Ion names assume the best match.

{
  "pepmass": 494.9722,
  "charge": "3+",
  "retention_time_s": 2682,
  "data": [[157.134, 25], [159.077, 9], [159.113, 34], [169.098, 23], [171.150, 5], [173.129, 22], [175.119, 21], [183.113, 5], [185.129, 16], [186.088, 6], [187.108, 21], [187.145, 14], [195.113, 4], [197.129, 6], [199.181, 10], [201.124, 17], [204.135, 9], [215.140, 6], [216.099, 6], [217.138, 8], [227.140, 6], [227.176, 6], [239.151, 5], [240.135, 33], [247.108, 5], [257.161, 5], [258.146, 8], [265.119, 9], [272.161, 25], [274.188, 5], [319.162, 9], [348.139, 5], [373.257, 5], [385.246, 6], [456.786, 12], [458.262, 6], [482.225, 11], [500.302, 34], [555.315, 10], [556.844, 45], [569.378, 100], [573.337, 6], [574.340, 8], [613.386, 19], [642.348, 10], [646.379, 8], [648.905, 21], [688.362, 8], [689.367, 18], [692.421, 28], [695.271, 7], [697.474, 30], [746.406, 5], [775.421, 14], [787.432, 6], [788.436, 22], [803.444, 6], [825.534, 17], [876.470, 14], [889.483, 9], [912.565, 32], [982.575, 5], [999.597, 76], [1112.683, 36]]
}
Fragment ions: y1 +R = 175.119; y2 +V = 274.188; y3 +V = 373.257; y5 +PV = 569.378; y6 +K = 697.474; y7 +Q = 825.534; y8 +S = 912.565; y8 2+ = 456.786; y9 +S = 999.597; y9 2+ = 500.302; y10 +L = 1112.683; y10 2+ = 556.844; y11 2+ +I = 613.386; y12 2+ +A = 648.905; y13 2+ +S = 692.421; b2 +VS = 187.108; b3 +A = 258.146; y2-NH3 = 257.161; y9-NH3 = 982.575; b2-H2O = 169.098; b3-H2O = 240.135; a2 = 159.113; AI-CO internal = 157.134; SA internal = 159.077; LS-CO internal = 173.129; LS-H2O internal = 183.113; AI internal = 185.129; PV internal = 197.129; IL-CO internal = 199.181; LS internal = 201.124; SQ internal = 216.099; IL internal = 227.176; SAI internal = 272.161; SAIL internal = 385.246
Best hit: VSAILSSQKPVVVR - near certain
Mods: none | Calculated monoisotopic mass: 1481.8930 Da | Matched intensity: 75% | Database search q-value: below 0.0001

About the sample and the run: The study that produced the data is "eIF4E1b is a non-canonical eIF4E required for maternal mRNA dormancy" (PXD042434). The sample was prepared from Danio rerio. The study asks how the germline-specific cap-binding protein eIF4E1b stores and represses maternal mRNAs in zebrafish. Interaction partners were identified by anti-GFP immunoprecipitation with mass spectrometry from oocytes and embryos expressing GFP-tagged eIF4E1b or eIF4E1c, with wild-type lysates as bead controls. TMT proteomics of embryo stages and proteomics of mutant gonads were also performed. Peptides were generated by digestion with trypsin. Which fragmentation method? HCD.